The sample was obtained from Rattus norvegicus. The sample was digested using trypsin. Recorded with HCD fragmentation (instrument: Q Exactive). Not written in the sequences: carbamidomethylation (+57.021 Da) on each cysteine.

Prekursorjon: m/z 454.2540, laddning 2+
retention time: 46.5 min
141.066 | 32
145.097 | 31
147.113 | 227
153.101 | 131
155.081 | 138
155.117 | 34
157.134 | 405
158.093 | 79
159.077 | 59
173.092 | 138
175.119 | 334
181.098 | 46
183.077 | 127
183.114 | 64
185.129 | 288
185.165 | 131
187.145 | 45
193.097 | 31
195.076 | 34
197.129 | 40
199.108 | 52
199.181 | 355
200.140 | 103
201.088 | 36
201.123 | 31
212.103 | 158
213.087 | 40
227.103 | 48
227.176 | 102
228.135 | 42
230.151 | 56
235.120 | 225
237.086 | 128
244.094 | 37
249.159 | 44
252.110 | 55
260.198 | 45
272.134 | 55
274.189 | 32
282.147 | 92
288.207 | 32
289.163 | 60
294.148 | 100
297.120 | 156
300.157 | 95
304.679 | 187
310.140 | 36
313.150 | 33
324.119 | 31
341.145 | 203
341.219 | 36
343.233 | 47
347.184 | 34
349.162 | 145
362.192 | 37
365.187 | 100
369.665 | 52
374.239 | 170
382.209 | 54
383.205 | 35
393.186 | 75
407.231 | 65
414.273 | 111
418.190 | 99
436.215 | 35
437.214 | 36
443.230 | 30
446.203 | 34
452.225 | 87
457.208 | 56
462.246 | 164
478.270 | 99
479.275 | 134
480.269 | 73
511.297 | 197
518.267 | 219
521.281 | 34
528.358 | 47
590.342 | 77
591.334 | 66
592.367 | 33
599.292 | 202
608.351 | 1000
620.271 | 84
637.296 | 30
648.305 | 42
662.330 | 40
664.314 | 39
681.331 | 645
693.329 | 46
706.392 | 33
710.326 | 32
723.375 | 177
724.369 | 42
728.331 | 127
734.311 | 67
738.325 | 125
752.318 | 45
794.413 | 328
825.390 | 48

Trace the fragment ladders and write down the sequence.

For precursor m/z 454.2540 and charge 2+: neutral mass 906.493 Da.

y series, read from the C-terminus, starting from water plus a proton (19.018):
y1 147.113: +128.095 = K
y2 260.198: +113.085 = L/I
y3 374.239: +114.041 = N
y4 511.297: +137.058 = H
y5 608.351: +97.054 = P
y6 723.375: +115.024 = D
y7 794.413: +71.038 = A
From: last y ion; to: whole peptide (MH+); difference: 113.09 = L/I

The b-ion series, read from the N-terminus, with a start of 1.007 (one proton):
b2 185.129: +184.122 = maybe A + L/I; order not shown
b3 300.157: +115.028 = D
b(n) 648.305: +348.148 = a gap of unknown composition
Remainder from the last b ion to MH+ minus water: 241.19 = maybe K + L/I; order not shown

matched_peptide = IADPHNLK; calculated_mass = 906.492 Da. These steps cannot tell L from I.

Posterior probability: 0.99
Ions assigned: 147.113 (y1), 157.134 (a2), 185.129 (b2), 260.198 (y2), 282.147 (b3-H2O), 300.157 (b3), 304.679 (y5^2+), 349.162 (int. PHN), 362.192 (y6^2+), 374.239 (y3), 462.246 (int. PHNL), 511.297 (y4), 608.351 (y5), 648.305 (b6), 723.375 (y6), 794.413 (y7)